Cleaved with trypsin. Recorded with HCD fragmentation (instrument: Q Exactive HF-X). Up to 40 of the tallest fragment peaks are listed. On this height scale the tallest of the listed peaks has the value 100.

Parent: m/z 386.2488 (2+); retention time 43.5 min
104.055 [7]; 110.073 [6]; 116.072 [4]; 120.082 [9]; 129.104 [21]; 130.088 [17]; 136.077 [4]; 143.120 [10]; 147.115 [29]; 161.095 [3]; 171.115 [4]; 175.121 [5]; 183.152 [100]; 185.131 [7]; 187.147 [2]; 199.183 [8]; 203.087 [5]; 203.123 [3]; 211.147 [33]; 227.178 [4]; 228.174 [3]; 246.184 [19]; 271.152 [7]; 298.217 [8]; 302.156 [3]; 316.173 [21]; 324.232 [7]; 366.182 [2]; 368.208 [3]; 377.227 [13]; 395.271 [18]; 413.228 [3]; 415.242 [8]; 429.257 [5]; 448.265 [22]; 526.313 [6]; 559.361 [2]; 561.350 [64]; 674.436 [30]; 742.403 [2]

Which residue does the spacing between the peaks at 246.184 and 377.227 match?
The residue mass of methionine (M) is 131.040, which matches the gap of 131.043.

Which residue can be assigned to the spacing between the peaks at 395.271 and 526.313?
The gap equals 131.042 and corresponds to methionine (M), which has a residue mass of 131.040.

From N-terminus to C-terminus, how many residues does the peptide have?
Length: 7 residues.

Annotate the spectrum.
147.115 y1+, 246.184 y2+, 377.227 y3+, 448.265 y4+, 561.350 y5+, 674.436 y6+, 211.147 b2+, 324.232 b3+, 395.271 b4+, 526.313 b5+, 129.104 y1-H2O+, 130.088 y1-NH3+, 228.174 y2-H2O+, 183.152 a2+, 185.131 int. IA, 199.183 int. II-CO, 203.087 int. AM, 227.178 int. II, 298.217 int. IIA, 302.156 int. AMV, 316.173 int. IAM, 415.242 int. IAMV, 429.257 int. IIAM, 104.055 immonium M

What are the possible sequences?
PIIAMVK
Probability correct: 99%
Lower-ranked matches: none

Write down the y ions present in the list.
y1, y2, y3, y4, y5 and y6.